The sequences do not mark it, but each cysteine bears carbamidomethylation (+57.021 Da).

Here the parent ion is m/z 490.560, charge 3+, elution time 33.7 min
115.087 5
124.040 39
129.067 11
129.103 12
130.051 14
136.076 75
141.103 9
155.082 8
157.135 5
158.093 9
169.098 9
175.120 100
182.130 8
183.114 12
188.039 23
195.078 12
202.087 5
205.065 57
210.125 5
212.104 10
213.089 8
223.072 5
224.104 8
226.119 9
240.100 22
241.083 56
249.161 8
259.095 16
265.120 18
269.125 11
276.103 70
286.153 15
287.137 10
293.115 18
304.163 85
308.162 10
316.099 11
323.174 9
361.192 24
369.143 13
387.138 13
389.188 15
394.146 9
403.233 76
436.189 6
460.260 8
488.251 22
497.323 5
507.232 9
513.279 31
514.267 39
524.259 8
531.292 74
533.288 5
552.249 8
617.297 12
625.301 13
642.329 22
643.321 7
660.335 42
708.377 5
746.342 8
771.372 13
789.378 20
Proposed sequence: GM(+15.99)ALYEEEQVER (near certain)
PTMs: oxidation on M2
Share of listed intensity explained: 72%
Protein's organism: Homo sapiens
Neutral mass: 1468.658 Da
Order not fixed by the main ion series: G1-M2
Assignments: y1 = 175.120, y2 = 304.163, y3 = 403.233, imm. Y = 136.076, y4 = 531.292, b3 = 276.103, b2 = 205.065, int(EE-18) = 241.083, y5 = 660.335, y4-17 = 514.267, y4-18 = 513.279, a4 = 361.192, b5-64 = 488.251, y5-18 = 642.329, y6 = 789.378, int(YE-28) = 265.120, int(YE) = 293.115, int(EE) = 259.095, b4 = 389.188, y2-18 = 286.153, y6-18 = 771.372, b6-64 = 617.297, b3-64 = 212.104, y2-17 = 287.137, y1-17 = 158.093, b7-64 = 746.342, a5 = 524.259, b5 = 552.249

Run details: Sampled organism(s): Homo sapiens. Proteins were subjected to digestion with trypsin. Ion dissociation was performed by HCD.